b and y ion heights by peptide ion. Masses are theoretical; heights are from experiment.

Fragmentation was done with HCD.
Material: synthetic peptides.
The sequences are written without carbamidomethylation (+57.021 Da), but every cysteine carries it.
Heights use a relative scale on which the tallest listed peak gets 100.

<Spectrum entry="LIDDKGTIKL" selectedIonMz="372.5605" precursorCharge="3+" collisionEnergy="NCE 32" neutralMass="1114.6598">
<mz_array>132.102 187.144 227.175 260.197 330.226 373.281 387.740 445.253 501.795 531.350 659.445 743.393 774.472 889.499</mz_array>
<intensity_array>71 5 15 100 14 23 12 27 10 35 19 16 12 43</intensity_array>
<ion>"y1" "y3 2+" "b2" "y2" "y6 2+" "y3" "y7 2+" "y8 2+" "y9 2+" "y5" "y6" "b7" "y7" "y8"</ion>
</Spectrum>

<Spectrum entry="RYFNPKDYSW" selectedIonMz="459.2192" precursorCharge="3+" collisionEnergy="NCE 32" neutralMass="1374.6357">
<mz_array>205.097 292.129 320.172 461.233 467.240 542.764 581.283 678.336 806.431 921.458</mz_array>
<intensity_array>61 5 17 26 21 11 100 10 7 6</intensity_array>
<ion>"y1" "y2" "b2" "b7 2+" "b3" "b8 2+" "b4" "b5" "b6" "b7"</ion>
</Spectrum>

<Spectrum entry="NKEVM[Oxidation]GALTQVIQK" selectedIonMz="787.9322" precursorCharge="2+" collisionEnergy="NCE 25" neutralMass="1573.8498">
<mz_array>147.113 243.145 275.171 372.188 388.255 471.256 487.324 594.308 730.911 746.350 957.573 1104.608 1187.609 1203.677 1300.693 1332.719</mz_array>
<intensity_array>52 42 55 46 42 49 27 43 29 35 48 100 57 70 40 48</intensity_array>
<ion>"y1" "b2" "y2" "b3" "y3" "b4" "y4" "b11 2+" "y13 2+" "b7" "y9" "y10" "b11" "y11" "b12" "y12"</ion>
</Spectrum>

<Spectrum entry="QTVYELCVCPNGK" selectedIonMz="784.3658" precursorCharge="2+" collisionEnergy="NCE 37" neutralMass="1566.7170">
<mz_array>147.113 204.134 230.114 318.177 329.182 415.230 474.225 575.261 674.329 834.360 947.444 1239.550</mz_array>
<intensity_array>21 18 25 20 9 100 6 56 18 23 10 6</intensity_array>
<ion>"y1" "y2" "b2" "y3" "b3" "y4" "y8 2+" "y5" "y6" "y7" "y8" "y10"</ion>
</Spectrum>

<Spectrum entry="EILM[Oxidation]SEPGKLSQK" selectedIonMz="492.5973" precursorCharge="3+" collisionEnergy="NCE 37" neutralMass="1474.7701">
<mz_array>147.113 238.147 243.134 275.171 302.195 330.706 356.218 362.203 379.232 443.753 475.287 487.269 503.253 560.787 603.382 617.329 660.404 757.457 886.499 973.531 1120.567</mz_array>
<intensity_array>15 1 10 4 2 1 1 25 69 1 23 6 1 18 7 5 18 100 5 18 1</intensity_array>
<ion>"y1" "y4 2+" "b2" "y2" "y5 2+" "y6 2+" "b3" "y3" "y7 2+" "y8 2+" "y4" "y9 2+" "b4" "y10 2+" "y5" "y11 2+" "y6" "y7" "y8" "y9" "y10"</ion>
</Spectrum>

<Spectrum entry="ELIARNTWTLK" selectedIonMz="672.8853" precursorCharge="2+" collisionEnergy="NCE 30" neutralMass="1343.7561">
<mz_array>147.113 243.134 260.197 361.245 495.280 543.291 547.324 551.822 583.356 608.364 762.414 798.447 918.516 984.526 989.553 1085.574 1102.637 1198.658</mz_array>
<intensity_array>100 28 58 36 3 12 4 14 4 28 6 20 4 40 20 81 15 82</intensity_array>
<ion>"y1" "b2" "y2" "y3" "y8 2+" "b9 2+" "y4" "y9 2+" "b5" "y10 2+" "y6" "b7" "y7" "b8" "y8" "b9" "y9" "b10"</ion>
</Spectrum>

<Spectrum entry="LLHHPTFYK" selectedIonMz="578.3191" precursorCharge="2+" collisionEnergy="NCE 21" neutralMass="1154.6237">
<mz_array>147.113 310.176 364.234 465.235 501.293 521.777 655.345 792.404 846.462 929.463 1009.525</mz_array>
<intensity_array>11 7 29 100 16 9 27 35 6 11 8</intensity_array>
<ion>"y1" "y2" "b3" "y7 2+" "b4" "y8 2+" "y5" "y6" "b7" "y7" "b8"</ion>
</Spectrum>

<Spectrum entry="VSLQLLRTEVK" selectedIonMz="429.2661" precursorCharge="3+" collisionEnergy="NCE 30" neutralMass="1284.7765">
<mz_array>147.113 187.108 246.181 316.690 373.232 375.224 429.774 476.271 493.803 520.809 541.334 550.345 593.861 632.373 745.457 858.541 986.599 1040.610</mz_array>
<intensity_array>23 11 30 1 1 1 7 4 25 1 1 39 100 6 13 23 12 9</intensity_array>
<ion>"y1" "b2" "y2" "y5 2+" "y6 2+" "y3" "y7 2+" "y4" "y8 2+" "b9 2+" "b5" "y9 2+" "y10 2+" "y5" "y6" "y7" "y8" "b9"</ion>
</Spectrum>

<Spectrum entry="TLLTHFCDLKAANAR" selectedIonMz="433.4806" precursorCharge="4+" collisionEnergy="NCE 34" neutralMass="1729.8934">
<mz_array>175.119 215.139 246.156 315.688 360.199 372.230 429.743 431.236 434.884 437.218 468.566 502.273 506.261 509.759 543.956 583.293 630.368 651.822 702.346 743.452 758.888 858.479 1018.510 1165.578</mz_array>
<intensity_array>11 13 3 14 10 15 2 32 14 1 6 100 3 9 1 22 22 17 9 8 1 8 11 9</intensity_array>
<ion>"y1" "b2" "y2" "y6 2+" "y3" "y7 2+" "y8 2+" "y4" "y11 3+" "b7 2+" "y12 3+" "y5" "y13 3+" "y9 2+" "y14 3+" "y10 2+" "y6" "y11 2+" "y12 2+" "y7" "y13 2+" "y8" "y9" "y10"</ion>
</Spectrum>

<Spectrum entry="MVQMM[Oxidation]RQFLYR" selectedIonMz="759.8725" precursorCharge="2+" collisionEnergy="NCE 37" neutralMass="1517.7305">
<mz_array>175.119 231.116 338.182 359.175 441.751 451.266 490.215 598.335 726.393</mz_array>
<intensity_array>100 27 17 39 12 12 7 18 28</intensity_array>
<ion>"y1" "b2" "y2" "b3" "y6 2+" "y3" "b4" "y4" "y5"</ion>
</Spectrum>

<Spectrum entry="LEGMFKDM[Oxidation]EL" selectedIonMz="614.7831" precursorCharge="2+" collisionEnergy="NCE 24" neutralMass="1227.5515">
<mz_array>132.102 243.134 261.145 300.155 408.180 431.196 484.714 493.720 523.207 549.236 558.241 578.264 651.302 706.359 798.370 821.386 929.411 968.422 986.432 1097.464 1115.475</mz_array>
<intensity_array>4 63 3 14 1 5 2 2 2 17 4 2 11 1 31 1 5 13 100 13 15</intensity_array>
<ion>"y1" "b2" "y2" "b3" "y3" "b4" "b8 2+" "y8 2+" "y4" "b9 2+" "y9 2+" "b5" "y5" "b6" "y6" "b7" "y7" "b8" "y8" "b9" "y9"</ion>
</Spectrum>

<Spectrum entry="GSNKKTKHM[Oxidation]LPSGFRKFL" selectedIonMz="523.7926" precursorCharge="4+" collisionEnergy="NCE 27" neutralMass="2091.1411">
<mz_array>132.102 145.061 279.170 372.722 381.210 441.251 450.245 461.578 476.274 515.294 526.626 532.816 569.324 571.311 605.333 606.334 612.022 616.341 619.837 650.036 654.356 674.863 691.864 744.436 767.456 854.488 951.541</mz_array>
<intensity_array>100 12 9 14 16 24 63 32 59 86 21 19 47 32 36 31 33 33 9 28 64 24 100 21 11 12 21</intensity_array>
<ion>"y1" "b2" "y2" "b7 2+" "b10 3+" "b8 2+" "y11 3+" "b13 3+" "y8 2+" "b5" "y13 3+" "y9 2+" "y14 3+" "b10 2+" "b16 3+" "y10 2+" "y15 3+" "b6" "b11 2+" "y16 3+" "b17 3+" "y11 2+" "b13 2+" "b7" "y6" "y7" "y8"</ion>
</Spectrum>

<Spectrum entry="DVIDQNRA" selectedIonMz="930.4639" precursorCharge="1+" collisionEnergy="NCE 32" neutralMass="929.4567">
<mz_array>215.103 328.187 443.214 488.258 815.437 841.416</mz_array>
<intensity_array>10 10 7 100 64 10</intensity_array>
<ion>"b2" "b3" "b4" "y4" "y7" "b7"</ion>
</Spectrum>